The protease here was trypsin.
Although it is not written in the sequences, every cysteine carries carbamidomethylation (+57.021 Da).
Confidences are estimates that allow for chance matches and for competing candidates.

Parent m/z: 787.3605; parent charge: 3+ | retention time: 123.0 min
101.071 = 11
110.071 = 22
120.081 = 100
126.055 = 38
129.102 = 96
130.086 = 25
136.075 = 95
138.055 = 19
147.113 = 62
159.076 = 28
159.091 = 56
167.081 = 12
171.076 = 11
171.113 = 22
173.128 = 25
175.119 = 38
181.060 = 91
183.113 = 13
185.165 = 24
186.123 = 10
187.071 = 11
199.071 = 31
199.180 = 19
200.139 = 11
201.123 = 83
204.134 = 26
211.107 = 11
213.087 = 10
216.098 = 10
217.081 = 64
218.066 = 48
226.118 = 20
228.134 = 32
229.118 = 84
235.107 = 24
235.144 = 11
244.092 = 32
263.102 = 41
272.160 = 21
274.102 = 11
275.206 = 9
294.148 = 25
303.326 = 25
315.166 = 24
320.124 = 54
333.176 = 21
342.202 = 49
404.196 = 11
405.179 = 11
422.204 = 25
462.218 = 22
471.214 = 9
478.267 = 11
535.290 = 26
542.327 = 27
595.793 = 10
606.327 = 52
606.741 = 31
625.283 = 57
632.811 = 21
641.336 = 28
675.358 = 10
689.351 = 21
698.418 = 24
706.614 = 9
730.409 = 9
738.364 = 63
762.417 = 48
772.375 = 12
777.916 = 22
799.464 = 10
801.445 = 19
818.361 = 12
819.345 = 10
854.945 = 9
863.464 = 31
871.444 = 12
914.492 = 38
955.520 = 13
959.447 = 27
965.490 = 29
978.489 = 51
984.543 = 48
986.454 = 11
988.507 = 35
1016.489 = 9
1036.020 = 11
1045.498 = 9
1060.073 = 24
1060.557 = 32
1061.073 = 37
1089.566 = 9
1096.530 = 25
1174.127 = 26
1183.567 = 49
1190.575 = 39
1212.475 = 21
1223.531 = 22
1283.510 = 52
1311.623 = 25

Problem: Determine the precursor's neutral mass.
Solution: 2359.060 Da, the result of (m/z minus 1.00728) times 3.

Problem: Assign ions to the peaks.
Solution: Imm-Q (101.07), Imm-H (110.07), Imm-F (120.08), y1-H2O (129.10), y1-NH3 (130.09), Imm-Y (136.08), y1 (147.11), Imm-W (159.09), GVA internal (228.13), SDA internal (274.10), y2 (294.15), y3-H2O (404.20), y3-NH3 (405.18), y3 (422.20), b3 (471.21), y4 (535.29), y5-CH4SO (542.33), y5 (606.33), b10²⁺ (606.74), y7-CH4SO (698.42), y7 (762.42), y8-CH4SO (799.46), b15-H2O²⁺ (819.35), y8 (863.46), y9-CH4SO (914.49), y9 (978.49), b10 (1212.48), b11 (1283.51)

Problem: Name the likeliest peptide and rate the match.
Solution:
- WFHYGMTSSDAVDTGVALQM(ox)K (prob. 0.99)

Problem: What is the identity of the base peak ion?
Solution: Peak m/z 120.081 -> Imm-F: the immonium ion of phenylalanine.

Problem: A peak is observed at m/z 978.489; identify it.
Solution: The peak at m/z 978.489 belongs to y9, i.e. the last 9 residues (DTGVALQMK), charge 1+.